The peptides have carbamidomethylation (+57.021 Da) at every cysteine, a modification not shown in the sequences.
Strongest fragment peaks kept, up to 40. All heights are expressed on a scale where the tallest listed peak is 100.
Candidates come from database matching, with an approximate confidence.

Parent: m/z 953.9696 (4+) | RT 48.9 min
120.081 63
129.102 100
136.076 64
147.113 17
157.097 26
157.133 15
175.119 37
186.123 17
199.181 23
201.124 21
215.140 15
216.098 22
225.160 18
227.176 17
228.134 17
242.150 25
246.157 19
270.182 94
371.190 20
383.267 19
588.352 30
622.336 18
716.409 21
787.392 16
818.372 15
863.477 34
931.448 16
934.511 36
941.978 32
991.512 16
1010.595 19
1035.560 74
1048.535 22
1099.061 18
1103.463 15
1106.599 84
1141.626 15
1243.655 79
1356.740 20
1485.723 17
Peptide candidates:
1) GVILQELKEMDNDMTNVTFDYLHATAFQGTALAR 99%
Modifications: none; Chemical formula: C167H262N44O54S2; Mass error: -1.5 ppm; Matched intensity: 87%; Bond coverage: 20 of 33; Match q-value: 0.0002; Order not fixed by the main ion series: G1-V2, Q5-E9, D11-D13, T18-Y21, G29-L32
Peak annotations:
129.102,a2
270.182,b3
1106.599,y11
1243.655,y12
1035.560,y10
136.076,imm(Y)
120.081,imm(F)
175.119,y1
934.511,y9
863.477,y8
941.978,y17++
588.352,y6
157.097,b2
242.150,LQ internal
199.181,IL-CO internal
1048.535,y19++
216.098,TN internal
716.409,y7
201.124,VT internal
1356.740,y13
371.190,LQE internal
246.157,y2
383.267,b4
1010.595,b9
622.336,y12++
1099.061,y20++
227.176,IL internal
1485.723,b13
991.512,y18++
1141.626,b10

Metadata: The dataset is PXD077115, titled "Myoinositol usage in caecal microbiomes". Sample species: Gallus gallus. Recorded for this sample: material: enrichment culture cell pellet from caecal digesta; treatment: 13C-labelled myo-inositol, 1 mM; dose: 1 mM; time: 8 hour incubation; medium: anaerobic minimal medium, 39 °C. The proteins were cleaved with trypsin. Measured on Q Exactive HF (HCD).